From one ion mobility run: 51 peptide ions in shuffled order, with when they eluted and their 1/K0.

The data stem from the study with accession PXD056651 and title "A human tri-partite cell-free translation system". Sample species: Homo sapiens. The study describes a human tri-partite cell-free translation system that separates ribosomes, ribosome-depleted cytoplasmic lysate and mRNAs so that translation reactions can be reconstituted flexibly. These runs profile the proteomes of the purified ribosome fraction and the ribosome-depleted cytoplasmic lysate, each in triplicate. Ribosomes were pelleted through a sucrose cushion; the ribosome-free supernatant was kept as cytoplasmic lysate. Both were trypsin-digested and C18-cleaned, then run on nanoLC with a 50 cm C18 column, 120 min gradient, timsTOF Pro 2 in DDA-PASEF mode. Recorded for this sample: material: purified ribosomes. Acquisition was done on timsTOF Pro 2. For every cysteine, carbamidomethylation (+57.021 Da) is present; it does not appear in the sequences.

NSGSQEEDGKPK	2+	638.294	4.7	0.919
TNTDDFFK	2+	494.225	43.7	0.845
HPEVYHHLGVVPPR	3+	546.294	32.3	0.889
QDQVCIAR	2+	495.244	22.4	0.841
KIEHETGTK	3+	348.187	2.1	0.685
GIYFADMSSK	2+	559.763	57.8	0.875
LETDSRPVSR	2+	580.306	12.9	0.880
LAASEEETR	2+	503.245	12.6	0.817
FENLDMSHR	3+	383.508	30.6	0.709
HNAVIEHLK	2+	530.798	16.5	0.871
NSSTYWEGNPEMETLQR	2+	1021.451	64.4	1.132
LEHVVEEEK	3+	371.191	14.7	0.721
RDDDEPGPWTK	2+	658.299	25.3	0.923
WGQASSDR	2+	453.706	12.0	0.763
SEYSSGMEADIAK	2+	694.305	39.3	0.947
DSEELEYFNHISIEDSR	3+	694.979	76.0	0.868
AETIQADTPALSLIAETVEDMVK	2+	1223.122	105.8	1.323
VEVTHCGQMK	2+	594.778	13.2	0.896
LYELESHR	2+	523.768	25.0	0.837
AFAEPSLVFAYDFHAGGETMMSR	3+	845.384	96.5	0.934
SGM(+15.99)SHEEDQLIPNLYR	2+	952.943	62.4	1.111
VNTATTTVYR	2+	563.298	24.0	0.874
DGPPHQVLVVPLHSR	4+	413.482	54.1	0.745
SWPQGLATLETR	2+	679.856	72.9	0.957
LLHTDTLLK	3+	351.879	44.2	0.717
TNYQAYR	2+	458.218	16.1	0.782
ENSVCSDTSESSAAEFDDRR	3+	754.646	31.7	0.965
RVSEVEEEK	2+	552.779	9.3	0.874
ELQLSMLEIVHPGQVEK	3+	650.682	88.9	0.900
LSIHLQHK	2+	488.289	20.9	0.836
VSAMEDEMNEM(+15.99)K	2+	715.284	28.6	0.952
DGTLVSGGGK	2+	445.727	16.8	0.757
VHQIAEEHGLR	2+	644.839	15.1	0.923
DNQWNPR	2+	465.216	21.4	0.797
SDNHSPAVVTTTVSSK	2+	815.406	27.6	1.065
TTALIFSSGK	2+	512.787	53.2	0.810
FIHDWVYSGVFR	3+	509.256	78.6	0.787
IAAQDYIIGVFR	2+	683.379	92.7	0.957
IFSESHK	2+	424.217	10.3	0.763
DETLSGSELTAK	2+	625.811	39.3	0.916
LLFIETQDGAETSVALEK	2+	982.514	85.6	1.160
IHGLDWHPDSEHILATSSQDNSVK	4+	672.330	59.9	0.942
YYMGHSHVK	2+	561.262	9.6	0.878
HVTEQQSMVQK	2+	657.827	11.8	0.933
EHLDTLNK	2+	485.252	14.6	0.810
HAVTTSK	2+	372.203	0.8	0.726
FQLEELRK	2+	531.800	43.1	0.855
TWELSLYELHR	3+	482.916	77.6	0.778
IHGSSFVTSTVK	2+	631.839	30.4	0.940
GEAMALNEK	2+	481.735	22.2	0.807
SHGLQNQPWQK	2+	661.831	22.2	0.918